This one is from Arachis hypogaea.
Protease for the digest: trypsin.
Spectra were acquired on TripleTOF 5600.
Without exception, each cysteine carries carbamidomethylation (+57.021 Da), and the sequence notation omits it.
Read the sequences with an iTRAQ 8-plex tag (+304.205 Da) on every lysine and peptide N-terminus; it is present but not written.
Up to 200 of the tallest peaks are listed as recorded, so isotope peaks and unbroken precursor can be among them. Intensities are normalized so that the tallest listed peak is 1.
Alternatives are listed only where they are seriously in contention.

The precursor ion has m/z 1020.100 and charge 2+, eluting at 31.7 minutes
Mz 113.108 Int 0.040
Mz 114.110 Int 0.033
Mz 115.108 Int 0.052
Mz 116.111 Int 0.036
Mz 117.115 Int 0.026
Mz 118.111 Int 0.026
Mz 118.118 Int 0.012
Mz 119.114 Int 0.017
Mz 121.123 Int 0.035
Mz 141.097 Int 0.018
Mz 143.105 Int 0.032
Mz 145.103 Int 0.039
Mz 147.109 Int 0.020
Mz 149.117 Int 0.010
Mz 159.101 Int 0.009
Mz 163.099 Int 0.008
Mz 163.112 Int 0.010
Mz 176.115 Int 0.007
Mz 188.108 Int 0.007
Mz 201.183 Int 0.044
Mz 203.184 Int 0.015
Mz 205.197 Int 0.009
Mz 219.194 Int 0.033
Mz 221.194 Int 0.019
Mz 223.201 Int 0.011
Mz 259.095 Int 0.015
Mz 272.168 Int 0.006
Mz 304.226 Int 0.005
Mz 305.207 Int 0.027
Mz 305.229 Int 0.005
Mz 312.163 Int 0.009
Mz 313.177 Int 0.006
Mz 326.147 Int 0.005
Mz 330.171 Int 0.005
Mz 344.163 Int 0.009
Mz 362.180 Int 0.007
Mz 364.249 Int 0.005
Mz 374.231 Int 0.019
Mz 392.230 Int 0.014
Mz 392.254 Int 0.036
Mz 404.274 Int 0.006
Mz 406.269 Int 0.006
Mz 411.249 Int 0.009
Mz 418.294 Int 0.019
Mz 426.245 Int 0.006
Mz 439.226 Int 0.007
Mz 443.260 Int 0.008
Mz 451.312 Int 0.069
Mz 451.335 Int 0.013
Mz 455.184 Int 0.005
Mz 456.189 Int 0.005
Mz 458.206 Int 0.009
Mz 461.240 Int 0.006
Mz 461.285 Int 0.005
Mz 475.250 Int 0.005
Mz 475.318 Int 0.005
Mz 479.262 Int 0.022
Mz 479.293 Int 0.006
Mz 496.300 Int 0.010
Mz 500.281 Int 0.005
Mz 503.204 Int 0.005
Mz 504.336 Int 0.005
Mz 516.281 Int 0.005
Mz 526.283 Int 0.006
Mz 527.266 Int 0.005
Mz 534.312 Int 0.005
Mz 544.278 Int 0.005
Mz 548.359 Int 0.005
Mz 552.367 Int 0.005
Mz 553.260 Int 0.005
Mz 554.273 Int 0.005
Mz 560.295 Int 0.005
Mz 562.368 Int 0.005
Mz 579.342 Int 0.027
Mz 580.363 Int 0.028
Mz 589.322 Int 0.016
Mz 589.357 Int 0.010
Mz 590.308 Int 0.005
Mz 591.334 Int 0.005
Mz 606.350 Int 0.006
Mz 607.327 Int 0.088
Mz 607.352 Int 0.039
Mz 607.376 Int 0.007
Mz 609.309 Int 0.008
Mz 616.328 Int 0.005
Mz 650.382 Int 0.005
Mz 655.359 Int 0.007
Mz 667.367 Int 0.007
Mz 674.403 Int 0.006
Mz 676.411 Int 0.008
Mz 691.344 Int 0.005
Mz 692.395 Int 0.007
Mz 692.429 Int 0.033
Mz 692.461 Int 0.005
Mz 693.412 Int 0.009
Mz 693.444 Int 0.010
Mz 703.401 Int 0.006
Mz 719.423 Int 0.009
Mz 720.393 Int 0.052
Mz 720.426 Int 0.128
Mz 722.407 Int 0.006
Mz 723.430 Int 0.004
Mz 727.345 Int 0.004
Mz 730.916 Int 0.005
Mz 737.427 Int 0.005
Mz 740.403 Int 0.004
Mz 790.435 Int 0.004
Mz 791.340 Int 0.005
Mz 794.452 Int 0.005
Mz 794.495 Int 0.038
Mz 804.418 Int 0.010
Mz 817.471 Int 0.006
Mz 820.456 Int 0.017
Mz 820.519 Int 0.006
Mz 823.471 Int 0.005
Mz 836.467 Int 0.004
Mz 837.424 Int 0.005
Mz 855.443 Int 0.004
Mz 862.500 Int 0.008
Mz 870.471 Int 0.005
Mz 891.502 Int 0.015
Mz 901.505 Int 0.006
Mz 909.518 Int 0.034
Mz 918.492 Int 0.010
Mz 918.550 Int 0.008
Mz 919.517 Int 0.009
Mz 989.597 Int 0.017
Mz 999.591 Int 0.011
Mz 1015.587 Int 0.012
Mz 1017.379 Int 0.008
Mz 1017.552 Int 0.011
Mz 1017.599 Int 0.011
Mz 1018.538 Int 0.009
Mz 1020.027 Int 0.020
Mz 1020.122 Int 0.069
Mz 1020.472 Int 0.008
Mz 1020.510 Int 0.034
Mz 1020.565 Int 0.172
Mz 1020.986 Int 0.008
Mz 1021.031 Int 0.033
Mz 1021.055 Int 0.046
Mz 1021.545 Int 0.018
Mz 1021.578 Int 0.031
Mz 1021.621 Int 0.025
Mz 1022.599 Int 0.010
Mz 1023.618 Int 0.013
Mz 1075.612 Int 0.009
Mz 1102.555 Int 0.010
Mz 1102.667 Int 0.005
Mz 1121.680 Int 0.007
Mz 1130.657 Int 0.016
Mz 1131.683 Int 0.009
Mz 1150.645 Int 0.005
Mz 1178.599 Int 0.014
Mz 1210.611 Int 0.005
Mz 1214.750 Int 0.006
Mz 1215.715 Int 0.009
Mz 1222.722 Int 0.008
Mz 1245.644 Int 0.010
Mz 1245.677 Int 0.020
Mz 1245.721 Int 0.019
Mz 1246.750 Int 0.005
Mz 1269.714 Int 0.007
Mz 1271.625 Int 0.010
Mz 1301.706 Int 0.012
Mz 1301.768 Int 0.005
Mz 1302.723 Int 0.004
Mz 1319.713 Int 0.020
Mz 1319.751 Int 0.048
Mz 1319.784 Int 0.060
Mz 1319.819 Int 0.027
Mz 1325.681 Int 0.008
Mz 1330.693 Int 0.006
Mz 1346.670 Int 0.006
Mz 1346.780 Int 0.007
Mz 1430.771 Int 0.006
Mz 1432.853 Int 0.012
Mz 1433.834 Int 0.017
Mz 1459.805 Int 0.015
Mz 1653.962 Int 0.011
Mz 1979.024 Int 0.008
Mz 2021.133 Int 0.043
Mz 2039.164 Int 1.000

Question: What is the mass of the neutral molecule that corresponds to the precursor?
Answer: 2038.185 Da, from (m/z − 1.00728) × 2.

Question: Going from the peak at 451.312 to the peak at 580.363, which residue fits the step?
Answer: A residue mass of 129.043, that of glutamate (E), matches the observed gap of 129.051.

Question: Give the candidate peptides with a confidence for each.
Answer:
  SSQLPTVLDTLEK: 99%

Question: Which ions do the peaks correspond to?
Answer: 451.312 y1+ | 580.363 y2+ | 693.444 y3+ | 794.495 y4+ | 909.518 y5+ | 1022.599 y6+ | 1121.680 y7+ | 1222.722 y8+ | 1319.784 y9+ | 1432.853 y10+ | 607.327 b3+ | 720.426 b4+ | 817.471 b5+ | 1017.599 b7+ | 1130.657 b8+ | 1245.721 b9+ | 1459.805 b11+ | 676.411 y3-NH3+ | 891.502 y5-H2O+ | 1301.768 y9-H2O+ | 589.322 b3-H2O+ | 590.308 b3-NH3+ | 703.401 b4-NH3+ | 901.505 b6-NH3+ | 999.591 b7-H2O+ | 364.249 a1+ | 579.342 a3+ | 989.597 a7+ | 526.283 int(PTVLD) | 113.108 tag reporter | 114.110 tag reporter | 115.108 tag reporter | 116.111 tag reporter | 117.115 tag reporter | 118.111 tag reporter | 118.118 tag reporter | 119.114 tag reporter